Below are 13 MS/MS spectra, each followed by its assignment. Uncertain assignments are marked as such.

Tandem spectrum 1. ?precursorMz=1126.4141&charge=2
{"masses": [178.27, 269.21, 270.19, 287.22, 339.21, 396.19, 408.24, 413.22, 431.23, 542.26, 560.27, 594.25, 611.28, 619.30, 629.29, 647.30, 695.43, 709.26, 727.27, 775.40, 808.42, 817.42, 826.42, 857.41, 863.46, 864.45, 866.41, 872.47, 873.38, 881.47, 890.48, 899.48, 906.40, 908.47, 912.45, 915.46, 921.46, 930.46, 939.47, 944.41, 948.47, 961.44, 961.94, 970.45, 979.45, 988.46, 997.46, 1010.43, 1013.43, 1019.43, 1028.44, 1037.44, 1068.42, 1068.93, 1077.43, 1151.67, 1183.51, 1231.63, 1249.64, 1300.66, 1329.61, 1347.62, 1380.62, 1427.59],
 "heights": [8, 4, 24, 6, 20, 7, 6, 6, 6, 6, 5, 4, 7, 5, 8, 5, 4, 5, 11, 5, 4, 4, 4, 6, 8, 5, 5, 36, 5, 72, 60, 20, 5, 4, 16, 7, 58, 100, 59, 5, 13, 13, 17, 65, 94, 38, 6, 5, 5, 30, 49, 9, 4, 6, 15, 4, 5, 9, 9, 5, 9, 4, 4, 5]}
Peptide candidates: not identified

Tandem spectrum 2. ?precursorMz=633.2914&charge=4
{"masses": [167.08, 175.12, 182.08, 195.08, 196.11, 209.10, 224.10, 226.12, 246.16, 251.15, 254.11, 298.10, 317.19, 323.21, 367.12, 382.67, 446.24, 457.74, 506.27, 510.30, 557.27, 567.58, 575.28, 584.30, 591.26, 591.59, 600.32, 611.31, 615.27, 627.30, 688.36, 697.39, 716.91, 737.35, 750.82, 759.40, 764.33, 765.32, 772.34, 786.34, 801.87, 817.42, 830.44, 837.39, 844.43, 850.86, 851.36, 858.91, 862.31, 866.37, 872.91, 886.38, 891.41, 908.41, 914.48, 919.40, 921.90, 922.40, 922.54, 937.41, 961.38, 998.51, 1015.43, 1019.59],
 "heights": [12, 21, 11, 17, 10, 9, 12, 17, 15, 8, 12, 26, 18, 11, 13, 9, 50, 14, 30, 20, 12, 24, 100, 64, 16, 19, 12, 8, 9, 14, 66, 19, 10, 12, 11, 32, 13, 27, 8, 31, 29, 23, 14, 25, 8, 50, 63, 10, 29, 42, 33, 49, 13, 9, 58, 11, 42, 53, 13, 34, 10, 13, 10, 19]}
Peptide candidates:
  GPASSHRES[+79.9663]PRGSGGAEAALEEAAR, weak, 60%
  GPASS[+79.9663]HRESPRGSGGAEAALEEAAR, very weak, 10%
  GPAS[+79.9663]SHRESPRGSGGAEAALEEAAR, very weak, 10%
  GPASSHRESPRGS[+79.9663]GGAEAALEEAAR, very weak, 10%
What each peak is for the first candidate: 175.12 y1+, 226.12 b3+, 246.16 y2+, 317.19 y3+, 446.24 y4+, 557.27 y5-H2O+, 567.58 b17+++, 575.28 y5+, 591.26 b18+++, 591.59 b18+++ isotope, 688.36 y6+, 737.35 b16-H3PO4++, 750.82 b15++, 759.40 y7+, 786.34 b16++, 801.87 b17-H3PO4++, 830.44 y8+, 837.39 b18-H3PO4++, 850.86 b17++, 851.36 b17++ isotope, 872.91 b19-H3PO4++, 886.38 b18++, 891.41 b9-H3PO4+, 921.90 b19++, 922.40 b19++ isotope

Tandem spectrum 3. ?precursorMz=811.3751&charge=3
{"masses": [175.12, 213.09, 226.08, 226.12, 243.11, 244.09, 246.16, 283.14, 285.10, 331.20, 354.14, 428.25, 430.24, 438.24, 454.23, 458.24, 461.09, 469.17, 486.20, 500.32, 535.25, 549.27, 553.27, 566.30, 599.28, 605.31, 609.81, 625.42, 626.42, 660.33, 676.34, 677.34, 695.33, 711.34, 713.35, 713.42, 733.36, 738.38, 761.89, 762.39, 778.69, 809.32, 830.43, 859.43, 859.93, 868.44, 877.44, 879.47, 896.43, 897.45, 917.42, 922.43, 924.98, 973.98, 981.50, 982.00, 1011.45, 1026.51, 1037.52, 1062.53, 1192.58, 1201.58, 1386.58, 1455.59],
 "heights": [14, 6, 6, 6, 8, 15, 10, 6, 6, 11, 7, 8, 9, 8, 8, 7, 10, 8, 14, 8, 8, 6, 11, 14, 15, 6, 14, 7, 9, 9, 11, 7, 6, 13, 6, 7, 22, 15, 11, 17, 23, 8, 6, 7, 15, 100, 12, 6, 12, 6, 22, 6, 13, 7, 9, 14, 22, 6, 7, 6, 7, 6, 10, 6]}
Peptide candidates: unknown

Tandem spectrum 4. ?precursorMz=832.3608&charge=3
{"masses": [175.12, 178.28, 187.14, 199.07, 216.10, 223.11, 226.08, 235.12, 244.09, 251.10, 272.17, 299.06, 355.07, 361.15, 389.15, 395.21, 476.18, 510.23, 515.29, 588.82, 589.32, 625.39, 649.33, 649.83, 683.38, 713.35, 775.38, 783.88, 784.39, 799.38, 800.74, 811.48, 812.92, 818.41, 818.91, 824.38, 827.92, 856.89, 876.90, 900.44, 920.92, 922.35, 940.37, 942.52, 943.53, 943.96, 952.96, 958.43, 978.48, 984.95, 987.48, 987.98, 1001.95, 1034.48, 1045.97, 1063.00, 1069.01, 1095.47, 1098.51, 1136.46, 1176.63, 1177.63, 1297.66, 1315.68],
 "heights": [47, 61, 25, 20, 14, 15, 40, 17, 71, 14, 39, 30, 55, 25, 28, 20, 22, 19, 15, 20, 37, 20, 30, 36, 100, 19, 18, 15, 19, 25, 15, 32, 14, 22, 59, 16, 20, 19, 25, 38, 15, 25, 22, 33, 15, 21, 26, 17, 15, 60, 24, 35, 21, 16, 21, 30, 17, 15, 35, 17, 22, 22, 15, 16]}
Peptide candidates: no confident match

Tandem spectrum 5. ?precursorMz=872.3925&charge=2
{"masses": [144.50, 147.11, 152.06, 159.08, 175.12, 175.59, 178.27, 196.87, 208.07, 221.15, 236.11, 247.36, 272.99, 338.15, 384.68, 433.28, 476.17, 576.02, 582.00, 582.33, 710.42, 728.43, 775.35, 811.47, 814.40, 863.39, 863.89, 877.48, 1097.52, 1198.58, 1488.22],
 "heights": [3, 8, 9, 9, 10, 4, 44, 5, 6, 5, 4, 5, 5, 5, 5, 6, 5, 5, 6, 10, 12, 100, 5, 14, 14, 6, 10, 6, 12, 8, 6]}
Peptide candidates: no reliable match

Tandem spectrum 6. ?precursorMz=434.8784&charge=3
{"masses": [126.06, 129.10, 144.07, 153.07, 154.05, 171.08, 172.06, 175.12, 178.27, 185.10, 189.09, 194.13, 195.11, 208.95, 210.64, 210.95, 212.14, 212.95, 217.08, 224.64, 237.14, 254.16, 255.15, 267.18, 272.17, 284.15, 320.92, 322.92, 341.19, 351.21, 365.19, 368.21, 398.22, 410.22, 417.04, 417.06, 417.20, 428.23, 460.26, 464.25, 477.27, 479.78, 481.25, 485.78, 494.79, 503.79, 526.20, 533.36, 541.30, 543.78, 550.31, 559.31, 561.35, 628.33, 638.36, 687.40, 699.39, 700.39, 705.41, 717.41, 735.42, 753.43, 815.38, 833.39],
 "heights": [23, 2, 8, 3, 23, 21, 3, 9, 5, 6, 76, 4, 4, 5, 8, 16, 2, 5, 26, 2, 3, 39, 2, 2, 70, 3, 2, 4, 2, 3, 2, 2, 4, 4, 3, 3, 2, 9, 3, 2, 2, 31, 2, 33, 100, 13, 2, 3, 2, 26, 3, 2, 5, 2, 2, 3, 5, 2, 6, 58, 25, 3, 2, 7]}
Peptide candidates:
  SEPRPPISS[+79.9663]PR, strong, 85%
  SEPRPPIS[+79.9663]SPR, very weak, 10%
Chemical formula: C52H88N17O20P
Theoretical neutral mass: 1301.6129 Da
Backbone bonds with an ion: 6 of 10
What each peak is for the first candidate: 175.12 y1+, 189.09 a2+, 195.11 internal PP, 217.08 b2+, 254.16 y2-H2O+, 255.15 y2-NH3+, 272.17 y2+, 284.15 b5++, 341.19 y3-H3PO4+, 351.21 internal PRP, 368.21 y7-H3PO4++, 417.20 y7++, 428.23 y4-H3PO4+, 494.79 y9-H3PO4++, 526.20 y4+, 543.78 y9++, 559.31 y10-H3PO4++, 561.35 internal PRPPI, 638.36 y6-H3PO4+, 735.42 y7-H3PO4+, 815.38 y7-H2O+, 833.39 y7+

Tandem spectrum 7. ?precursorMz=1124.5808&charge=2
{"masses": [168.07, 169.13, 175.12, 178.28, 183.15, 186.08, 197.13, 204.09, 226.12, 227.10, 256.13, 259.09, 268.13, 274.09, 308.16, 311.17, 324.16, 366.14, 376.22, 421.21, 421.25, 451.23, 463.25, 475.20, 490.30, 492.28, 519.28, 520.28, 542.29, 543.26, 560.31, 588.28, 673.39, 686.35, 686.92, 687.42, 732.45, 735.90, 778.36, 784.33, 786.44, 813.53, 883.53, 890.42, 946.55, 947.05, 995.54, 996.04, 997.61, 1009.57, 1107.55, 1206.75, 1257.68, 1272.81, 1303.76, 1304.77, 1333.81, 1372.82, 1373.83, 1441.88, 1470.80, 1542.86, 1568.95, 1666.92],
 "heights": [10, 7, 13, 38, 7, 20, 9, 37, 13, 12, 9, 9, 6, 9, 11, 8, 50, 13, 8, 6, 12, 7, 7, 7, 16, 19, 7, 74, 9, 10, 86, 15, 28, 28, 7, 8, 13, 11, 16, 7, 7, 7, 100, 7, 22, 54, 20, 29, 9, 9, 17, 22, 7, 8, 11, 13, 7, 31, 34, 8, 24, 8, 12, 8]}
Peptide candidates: unidentified

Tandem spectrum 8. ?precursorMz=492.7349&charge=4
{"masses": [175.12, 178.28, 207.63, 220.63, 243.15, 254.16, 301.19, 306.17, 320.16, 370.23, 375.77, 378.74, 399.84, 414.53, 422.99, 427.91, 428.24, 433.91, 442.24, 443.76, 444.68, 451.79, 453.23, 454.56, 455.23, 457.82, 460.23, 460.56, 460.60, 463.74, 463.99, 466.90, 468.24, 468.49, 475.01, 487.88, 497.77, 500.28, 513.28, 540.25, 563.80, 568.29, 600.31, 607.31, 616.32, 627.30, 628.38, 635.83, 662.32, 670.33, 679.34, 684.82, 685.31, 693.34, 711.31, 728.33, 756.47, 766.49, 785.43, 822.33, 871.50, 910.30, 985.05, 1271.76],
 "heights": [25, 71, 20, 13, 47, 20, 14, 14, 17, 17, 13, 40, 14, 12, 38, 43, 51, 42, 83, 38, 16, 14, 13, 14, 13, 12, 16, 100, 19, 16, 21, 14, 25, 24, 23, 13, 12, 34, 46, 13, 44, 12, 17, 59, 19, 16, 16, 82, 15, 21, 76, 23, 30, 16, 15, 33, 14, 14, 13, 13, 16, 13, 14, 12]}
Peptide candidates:
  AGKGGAASGSDS[+79.9663]ADKKAQGPK, strong, 90%
  AGKGGAASGS[+79.9663]DSADKKAQGPK, very weak, 5%
Chemical formula: C76H131N26O33P
Theoretical neutral mass: 1966.9109 Da
Backbone bonds with an ion: 8 of 20
What each peak is for the first candidate: 243.15 internal GKG, 301.19 y3+, 320.16 b9-H2O++, 370.23 y7-NH3++, 378.74 y7++, 442.24 b6+, 468.24 parent-H3PO4++++, 468.49 parent-H3PO4++++ isotope, 500.28 y5+, 513.28 b7+, 563.80 y11-H3PO4++, 600.31 b8+, 607.31 y12-H3PO4++, 628.38 y6+, 635.83 y13-H3PO4++, 679.34 y14-H3PO4++, 728.33 y14++, 756.47 y7+, 871.50 y8+

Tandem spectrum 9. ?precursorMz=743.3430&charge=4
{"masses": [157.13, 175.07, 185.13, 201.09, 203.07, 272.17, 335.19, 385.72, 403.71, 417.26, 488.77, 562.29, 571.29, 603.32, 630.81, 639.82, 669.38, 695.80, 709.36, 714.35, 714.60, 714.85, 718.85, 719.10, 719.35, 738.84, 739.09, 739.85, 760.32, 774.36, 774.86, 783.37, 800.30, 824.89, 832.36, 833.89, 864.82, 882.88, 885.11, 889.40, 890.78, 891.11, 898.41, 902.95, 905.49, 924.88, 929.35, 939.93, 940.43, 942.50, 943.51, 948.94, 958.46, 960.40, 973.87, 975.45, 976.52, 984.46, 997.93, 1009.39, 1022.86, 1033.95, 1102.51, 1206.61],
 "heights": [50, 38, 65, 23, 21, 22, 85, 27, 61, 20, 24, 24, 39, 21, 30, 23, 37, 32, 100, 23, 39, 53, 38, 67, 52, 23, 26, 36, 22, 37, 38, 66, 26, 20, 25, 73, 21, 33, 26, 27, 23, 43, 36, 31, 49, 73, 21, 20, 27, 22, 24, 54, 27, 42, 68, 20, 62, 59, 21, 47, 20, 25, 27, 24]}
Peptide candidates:
  DSPGRPVPVATETSS[+79.9663]MHGANETPSGRPR, moderate, 75%
  DSPGRPVPVATETSSMHGANET[+79.9663]PSGRPR, very weak, 15%
  DSPGRPVPVATETS[+79.9663]SMHGANETPSGRPR, very weak, 5%
What each peak is for the first candidate: 175.07 a2+, 203.07 b2+, 272.17 y2+, 335.19 y6++, 385.72 y7++, 403.71 b8++, 488.77 b10++, 562.29 y11-H2O++, 571.29 y11++, 630.81 y12-H2O++, 639.82 y12++, 669.38 y6+, 709.36 b7+, 714.60 y27++++, 714.85 y27++++ isotope, 718.85 parent-H3PO4++++, 719.10 parent-H3PO4++++ isotope, 719.35 parent-H3PO4++++ 2nd isotope, 738.84 parent-H2O++++, 739.09 parent-NH3++++, 739.85 y14-H3PO4++, 783.37 y15-H3PO4++, 832.36 y15++, 833.89 y16-H3PO4++, 882.88 y16++, 898.41 y17-H3PO4++, 905.49 b9+, 948.94 y18-H3PO4++, 976.52 b10+, 984.46 y19-H3PO4++, 997.93 y18++, 1102.51 b22-H3PO4++, 1206.61 b12+

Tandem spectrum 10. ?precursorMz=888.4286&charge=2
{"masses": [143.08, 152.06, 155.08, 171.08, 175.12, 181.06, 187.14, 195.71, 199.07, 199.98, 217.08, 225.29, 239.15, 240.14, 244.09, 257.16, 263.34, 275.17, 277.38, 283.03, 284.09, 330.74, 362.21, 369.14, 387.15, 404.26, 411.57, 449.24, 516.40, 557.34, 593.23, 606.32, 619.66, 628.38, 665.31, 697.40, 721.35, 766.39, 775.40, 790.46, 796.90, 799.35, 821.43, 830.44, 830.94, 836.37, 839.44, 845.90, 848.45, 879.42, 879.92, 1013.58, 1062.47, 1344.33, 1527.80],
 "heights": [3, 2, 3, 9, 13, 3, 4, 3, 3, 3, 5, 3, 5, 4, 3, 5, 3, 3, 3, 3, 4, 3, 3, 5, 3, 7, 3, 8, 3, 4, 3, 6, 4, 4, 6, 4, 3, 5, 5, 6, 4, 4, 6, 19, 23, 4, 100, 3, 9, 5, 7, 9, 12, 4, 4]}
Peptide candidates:
  LSSLRAS[+79.9663]TSKSESSQK, moderate, 70%
  LSSLRASTS[+79.9663]KSESSQK, very weak, 15%
  LSSLRAST[+79.9663]SKSESSQK, very weak, 10%
What each peak is for the first candidate: 199.07 internal SE-H2O, 217.08 internal SE, 257.16 y2-H2O+, 275.17 y2+, 362.21 y3+, 449.24 y4+, 557.34 b5+, 628.38 b6+, 665.31 y6+, 697.40 b7-H3PO4+, 766.39 b15-H3PO4++, 775.40 y7-H2O+, 839.44 parent-H3PO4++, 879.42 parent-H2O++, 879.92 parent-NH3++, 1013.58 b10-H3PO4+

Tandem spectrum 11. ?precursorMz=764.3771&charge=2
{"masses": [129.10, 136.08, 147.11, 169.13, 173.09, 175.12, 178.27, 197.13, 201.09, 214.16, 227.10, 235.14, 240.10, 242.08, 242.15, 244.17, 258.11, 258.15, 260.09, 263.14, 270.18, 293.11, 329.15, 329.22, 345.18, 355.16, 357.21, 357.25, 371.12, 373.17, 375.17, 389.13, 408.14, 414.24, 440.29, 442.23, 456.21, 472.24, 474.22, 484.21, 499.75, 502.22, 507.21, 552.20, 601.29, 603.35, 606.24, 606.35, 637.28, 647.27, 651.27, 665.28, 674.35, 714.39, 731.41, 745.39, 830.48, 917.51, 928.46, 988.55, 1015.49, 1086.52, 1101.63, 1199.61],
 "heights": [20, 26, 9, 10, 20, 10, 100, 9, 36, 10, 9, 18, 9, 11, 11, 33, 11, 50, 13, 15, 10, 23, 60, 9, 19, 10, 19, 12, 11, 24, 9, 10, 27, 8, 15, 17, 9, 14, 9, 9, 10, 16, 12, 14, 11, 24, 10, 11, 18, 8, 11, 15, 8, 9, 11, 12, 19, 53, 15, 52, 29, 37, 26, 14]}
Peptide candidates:
  AEQLASVQYT[+79.9663]LPK, very strong, 99%
Chemical formula: C65H107N16O24P
Theoretical neutral mass: 1526.7382 Da
Backbone bonds with an ion: 8 of 12
What each peak is: 129.10 y1-H2O+, 136.08 Imm-Y, 147.11 y1+, 173.09 a2+, 201.09 b2+, 214.16 internal QL-CO, 240.10 internal EQ-H2O, 242.15 internal QL, 244.17 y2+, 258.11 internal EQ, 258.15 internal ASV, 329.15 b3+, 357.25 y3+, 414.24 a4+, 440.29 y4-H3PO4+, 442.23 b4+, 603.35 y5-H3PO4+, 731.41 y6-H3PO4+, 830.48 y7-H3PO4+, 917.51 y8-H3PO4+, 928.46 y7+, 988.55 y9-H3PO4+, 1015.49 y8+, 1086.52 y9+, 1101.63 y10-H3PO4+, 1199.61 y10+

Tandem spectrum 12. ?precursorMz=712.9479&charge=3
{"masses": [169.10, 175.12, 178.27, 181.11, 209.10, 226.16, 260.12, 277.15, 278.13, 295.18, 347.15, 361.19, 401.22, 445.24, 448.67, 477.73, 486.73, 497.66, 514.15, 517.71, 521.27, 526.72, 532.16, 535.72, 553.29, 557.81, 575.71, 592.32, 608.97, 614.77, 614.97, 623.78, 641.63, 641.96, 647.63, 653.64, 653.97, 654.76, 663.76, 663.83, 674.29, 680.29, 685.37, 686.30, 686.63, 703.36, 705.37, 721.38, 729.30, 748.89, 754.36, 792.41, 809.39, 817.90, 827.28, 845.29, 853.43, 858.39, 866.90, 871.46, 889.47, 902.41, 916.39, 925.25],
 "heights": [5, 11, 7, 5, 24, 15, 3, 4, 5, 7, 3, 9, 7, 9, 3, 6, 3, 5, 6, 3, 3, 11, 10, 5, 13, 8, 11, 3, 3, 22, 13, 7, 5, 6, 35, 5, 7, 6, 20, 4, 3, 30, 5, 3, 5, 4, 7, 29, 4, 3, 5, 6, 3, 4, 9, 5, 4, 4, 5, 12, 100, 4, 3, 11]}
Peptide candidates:
  HAS[+79.9663]SS[+79.9663]PES[+79.9663]PKPAPAPGSHR, weak, 45%
  HAS[+79.9663]S[+79.9663]SPES[+79.9663]PKPAPAPGSHR, very weak, 30%
  HASS[+79.9663]S[+79.9663]PES[+79.9663]PKPAPAPGSHR, very weak, 20%
What each peak is for the first candidate: 169.10 internal PA, 175.12 y1+, 181.11 a2+, 209.10 b2+, 226.16 internal PK, 277.15 y5++, 278.13 b3-H3PO4+, 361.19 y7++, 445.24 y9++, 532.16 b5-H3PO4+, 553.29 y5+, 557.81 y11++, 575.71 b10-H3PO4++, 592.32 y12-H3PO4++, 680.29 parent-H3PO4+++, 703.36 y7-H2O+, 705.37 y14-H3PO4++, 721.38 y7+, 754.36 y14++, 792.41 y8+, 871.46 y9-H2O+, 889.47 y9+, 925.25 b8-H3PO4+

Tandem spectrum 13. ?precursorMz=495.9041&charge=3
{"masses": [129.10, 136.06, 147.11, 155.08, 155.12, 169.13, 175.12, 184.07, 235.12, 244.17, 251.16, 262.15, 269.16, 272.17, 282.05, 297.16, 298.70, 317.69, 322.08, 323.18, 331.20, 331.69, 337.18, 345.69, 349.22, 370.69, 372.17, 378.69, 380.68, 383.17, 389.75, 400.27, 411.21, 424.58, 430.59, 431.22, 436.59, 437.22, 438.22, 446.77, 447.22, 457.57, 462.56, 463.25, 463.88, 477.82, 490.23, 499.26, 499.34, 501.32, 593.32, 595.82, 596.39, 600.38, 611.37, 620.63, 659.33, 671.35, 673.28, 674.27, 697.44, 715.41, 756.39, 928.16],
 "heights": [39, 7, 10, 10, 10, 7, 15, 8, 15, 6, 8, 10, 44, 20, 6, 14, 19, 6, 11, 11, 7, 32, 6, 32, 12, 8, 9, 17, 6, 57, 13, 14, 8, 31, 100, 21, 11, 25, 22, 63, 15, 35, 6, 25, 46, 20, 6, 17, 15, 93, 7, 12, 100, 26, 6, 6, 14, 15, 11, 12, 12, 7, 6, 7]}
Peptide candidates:
  QRGS[+79.9663]LS[+79.9663]PVTKPR, very strong, 99%
Chemical formula: C56H102N20O23P2
Theoretical neutral mass: 1484.6902 Da
Backbone bonds with an ion: 6 of 11
What each peak is: 175.12 y1+, 251.16 y4++, 272.17 y2+, 349.22 y6++, 400.27 y3+, 463.25 parent-H3PO4+++, 490.23 parent-NH3+++, 501.32 y4+, 600.38 y5+, 697.44 y6+

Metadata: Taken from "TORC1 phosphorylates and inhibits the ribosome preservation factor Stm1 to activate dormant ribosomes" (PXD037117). Species listed for the study: Saccharomyces cerevisiae and Homo sapiens. Data were collected on Orbitrap Fusion Lumos.